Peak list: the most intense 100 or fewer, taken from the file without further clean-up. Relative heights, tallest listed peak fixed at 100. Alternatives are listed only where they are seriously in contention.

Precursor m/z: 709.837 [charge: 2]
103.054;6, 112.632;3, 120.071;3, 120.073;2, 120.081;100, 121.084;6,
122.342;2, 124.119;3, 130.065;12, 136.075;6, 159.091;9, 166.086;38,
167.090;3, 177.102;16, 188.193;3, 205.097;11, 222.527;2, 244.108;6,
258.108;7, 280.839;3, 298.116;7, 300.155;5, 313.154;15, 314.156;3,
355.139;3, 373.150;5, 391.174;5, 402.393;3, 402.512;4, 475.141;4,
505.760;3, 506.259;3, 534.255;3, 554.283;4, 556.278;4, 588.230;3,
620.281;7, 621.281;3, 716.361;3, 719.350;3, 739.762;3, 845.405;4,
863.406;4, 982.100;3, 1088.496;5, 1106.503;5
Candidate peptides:
* LGEAYTVEWGFF, medium
Observed mass: 1417.659 Da
Marked peaks: 120.081: Imm-F | 121.084: Imm-F 13C | 136.075: Imm-Y | 159.091: Imm-W | 166.086: y1 | 167.090: y1 13C | 177.102: internal-GF-28 | 205.097: internal-GF | 244.108: internal-WG | 258.108: internal-GEA | 300.155: b3 | 313.154: y2 | 314.156: y2 13C | 355.139: internal-EWG-18 | 373.150: internal-EWG | 391.174: internal-WGF | 506.259: a5 | 534.255: b5 | 716.361: b7-18 | 845.405: b8-18 | 863.406: b8 | 1088.496: b10-18 | 1106.503: b10

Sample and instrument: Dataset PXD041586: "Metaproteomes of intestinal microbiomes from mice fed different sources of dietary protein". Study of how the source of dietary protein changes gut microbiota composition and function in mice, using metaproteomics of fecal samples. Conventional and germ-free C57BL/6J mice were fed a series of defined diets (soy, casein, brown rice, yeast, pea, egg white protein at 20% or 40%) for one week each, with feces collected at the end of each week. Recorded for this sample: strain: C57BL/6J; material: feces; treatment: 20% casein protein diet. The proteins underwent trypsin digestion. Peptides were fragmented with HCD and the spectra were recorded on Q Exactive HF.